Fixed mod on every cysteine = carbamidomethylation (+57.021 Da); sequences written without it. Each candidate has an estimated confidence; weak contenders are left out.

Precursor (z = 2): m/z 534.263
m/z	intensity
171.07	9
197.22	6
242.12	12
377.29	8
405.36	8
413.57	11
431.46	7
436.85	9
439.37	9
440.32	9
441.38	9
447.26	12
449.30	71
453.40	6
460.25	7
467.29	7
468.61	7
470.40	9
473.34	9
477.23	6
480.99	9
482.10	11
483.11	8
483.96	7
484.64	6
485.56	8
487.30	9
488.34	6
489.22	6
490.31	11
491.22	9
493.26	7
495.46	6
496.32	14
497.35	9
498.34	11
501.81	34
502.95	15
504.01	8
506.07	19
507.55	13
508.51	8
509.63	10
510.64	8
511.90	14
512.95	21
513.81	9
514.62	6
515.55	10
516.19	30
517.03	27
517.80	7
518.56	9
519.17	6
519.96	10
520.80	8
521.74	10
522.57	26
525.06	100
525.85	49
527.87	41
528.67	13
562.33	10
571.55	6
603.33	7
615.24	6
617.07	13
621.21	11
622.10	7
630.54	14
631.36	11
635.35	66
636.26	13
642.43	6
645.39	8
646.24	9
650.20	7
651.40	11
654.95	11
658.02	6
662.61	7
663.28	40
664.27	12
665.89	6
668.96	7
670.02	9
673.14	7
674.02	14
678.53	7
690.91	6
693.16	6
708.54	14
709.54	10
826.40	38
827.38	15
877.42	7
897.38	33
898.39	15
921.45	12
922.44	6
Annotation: [(525.06, "precursor-H2O++"), (449.30, "y7++"), (663.28, "y5"), (826.40, "y6"), (897.38, "y7"), (506.07, "b5 or y8++"), (898.39, "y7 M+1"), (827.38, "y6 M+1"), (921.45, "b8"), (242.12, "b3"), (664.27, "y5 M+1"), (447.26, "y3"), (621.21, "b6"), (562.33, "y4"), (171.07, "b2"), (603.33, "b6-H2O"), (922.44, "b8 M+1")]
Top candidate: GLAYTDYHK, probability 99%
Modifications: none
Chemical formula: C49H70N12O15
Theoretical neutral mass: 1066.5084 Da
Bonds covered: 6 of 8
Termini: one end was not made by the enzyme
Order not shown by the fragments: G1-L2, Y7-H8

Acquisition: Recorded for this sample: run type: standard; material: synthetic tryptic peptide pool. Spectra were recorded on Orbitrap Fusion ETD using CID fragmentation. Expect fragment mass errors of up to 0.5 m/z. Material: synthetic peptides.